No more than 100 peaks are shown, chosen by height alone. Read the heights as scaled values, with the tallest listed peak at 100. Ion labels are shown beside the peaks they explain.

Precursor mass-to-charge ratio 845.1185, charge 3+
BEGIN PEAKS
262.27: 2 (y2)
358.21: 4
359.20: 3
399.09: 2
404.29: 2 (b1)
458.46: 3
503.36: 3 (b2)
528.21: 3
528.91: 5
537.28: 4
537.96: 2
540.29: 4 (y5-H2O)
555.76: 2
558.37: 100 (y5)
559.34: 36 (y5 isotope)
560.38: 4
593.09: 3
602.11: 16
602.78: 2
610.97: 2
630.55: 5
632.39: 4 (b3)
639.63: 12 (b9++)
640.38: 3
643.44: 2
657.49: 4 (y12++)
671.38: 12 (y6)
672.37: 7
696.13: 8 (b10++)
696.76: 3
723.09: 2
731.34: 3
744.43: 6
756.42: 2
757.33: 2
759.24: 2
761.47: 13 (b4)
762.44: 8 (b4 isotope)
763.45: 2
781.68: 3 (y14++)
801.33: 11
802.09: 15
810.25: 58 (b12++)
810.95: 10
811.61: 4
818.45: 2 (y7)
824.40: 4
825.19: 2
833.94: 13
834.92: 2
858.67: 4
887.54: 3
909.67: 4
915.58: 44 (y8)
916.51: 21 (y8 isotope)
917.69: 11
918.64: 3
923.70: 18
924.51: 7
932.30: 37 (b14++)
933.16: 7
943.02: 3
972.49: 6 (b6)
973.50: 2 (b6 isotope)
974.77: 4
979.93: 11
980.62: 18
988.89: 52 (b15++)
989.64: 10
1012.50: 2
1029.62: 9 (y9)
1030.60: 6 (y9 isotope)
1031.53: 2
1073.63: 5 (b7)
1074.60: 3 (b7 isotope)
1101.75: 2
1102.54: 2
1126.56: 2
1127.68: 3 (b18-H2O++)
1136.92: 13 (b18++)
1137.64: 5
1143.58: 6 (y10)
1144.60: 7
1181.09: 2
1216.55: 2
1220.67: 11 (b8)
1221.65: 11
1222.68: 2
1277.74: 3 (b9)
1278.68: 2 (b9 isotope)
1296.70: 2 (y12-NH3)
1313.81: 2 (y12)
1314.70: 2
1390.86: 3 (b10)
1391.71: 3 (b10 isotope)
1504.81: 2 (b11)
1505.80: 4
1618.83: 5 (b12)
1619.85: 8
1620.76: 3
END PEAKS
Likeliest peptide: [+304.2071]-VVEEPNTFGLNNPFLPQASR 99%
Mods: a TMTpro tag on the N-terminus
Error: +1.6 ppm
Explained intensity: 62%
Order not fixed by the main ion series: P5-N6, P16-A18, S19-R20

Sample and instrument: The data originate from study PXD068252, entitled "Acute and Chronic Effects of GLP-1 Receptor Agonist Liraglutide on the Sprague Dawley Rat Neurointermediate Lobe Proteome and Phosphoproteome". Species: Rattus norvegicus. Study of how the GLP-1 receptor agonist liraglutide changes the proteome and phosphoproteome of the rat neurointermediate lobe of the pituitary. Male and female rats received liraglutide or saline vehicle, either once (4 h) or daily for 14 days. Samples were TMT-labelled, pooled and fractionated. The sample: material: neurointermediate lobe of pituitary; strain: Sprague Dawley; fraction: 12. Digestion protease: trypsin. Fragmentation by CID; spectra measured on Orbitrap Fusion Lumos. Expect fragment mass errors of up to 0.5 m/z.